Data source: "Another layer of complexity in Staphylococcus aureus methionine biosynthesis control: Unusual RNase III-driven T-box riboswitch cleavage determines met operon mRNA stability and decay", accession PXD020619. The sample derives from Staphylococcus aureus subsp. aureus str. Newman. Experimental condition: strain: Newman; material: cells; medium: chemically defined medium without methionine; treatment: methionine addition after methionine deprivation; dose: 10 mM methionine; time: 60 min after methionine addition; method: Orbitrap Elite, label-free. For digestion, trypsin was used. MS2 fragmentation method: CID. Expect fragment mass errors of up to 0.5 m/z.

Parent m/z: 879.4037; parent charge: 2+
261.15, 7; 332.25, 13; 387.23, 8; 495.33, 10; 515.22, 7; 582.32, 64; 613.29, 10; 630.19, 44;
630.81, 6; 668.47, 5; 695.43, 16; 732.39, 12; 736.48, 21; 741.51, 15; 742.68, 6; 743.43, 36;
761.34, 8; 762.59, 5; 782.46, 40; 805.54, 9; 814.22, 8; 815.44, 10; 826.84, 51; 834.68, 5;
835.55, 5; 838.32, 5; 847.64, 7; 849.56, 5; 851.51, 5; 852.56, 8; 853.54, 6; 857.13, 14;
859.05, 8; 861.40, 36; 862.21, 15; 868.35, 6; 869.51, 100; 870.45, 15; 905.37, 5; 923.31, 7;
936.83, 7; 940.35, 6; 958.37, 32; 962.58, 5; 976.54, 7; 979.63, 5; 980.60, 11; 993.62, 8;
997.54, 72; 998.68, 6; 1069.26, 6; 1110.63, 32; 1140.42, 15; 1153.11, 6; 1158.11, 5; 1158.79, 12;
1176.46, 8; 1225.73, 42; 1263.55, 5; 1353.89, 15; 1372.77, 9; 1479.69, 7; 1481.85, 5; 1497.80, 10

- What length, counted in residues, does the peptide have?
  Peptide length = 16 residues.

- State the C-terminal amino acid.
  Lysine (K).

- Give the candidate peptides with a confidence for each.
  EM(+15.99)QQDLQSSISYAGGK (confident)

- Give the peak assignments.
  y9+ 869.51; y10+ 997.54; y6+ 582.32; b5-H2O+ 630.19; y12+ 1225.73; y8+ 782.46; a7+ 861.40; b6-H2O+ 743.43; y11+ 1110.63; b8-H2O+ 958.37; y7+ 695.43; y14++ 741.51; y13+ 1353.89; y4+ 332.25; y14-H2O++ 732.39; y10-NH3+ 980.60; b13+ 1497.80; y12++ 613.29; y5+ 495.33; b6+ 761.34; y9-NH3+ 852.56; b10+ 1176.46; b3-H2O+ 387.23; y3+ 261.15; b13-H2O+ 1479.69; b4-H2O+ 515.22; b8+ 976.54; y10+ iso1 998.68; y9-NH3+ iso1 853.54; y14+ 1481.85; y10-H2O+ 979.63; b11+ 1263.55; y13-H2O++ 668.47; y9-H2O+ 851.51

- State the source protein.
  GMP reductase (guaC, A6QGN9), residues 287 to 302.

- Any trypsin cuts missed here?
  No site was missed.

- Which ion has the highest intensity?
  The annotation at m/z 869.51 is y9+, which stands for the last 9 residues (SSISYAGGK), charge 1+.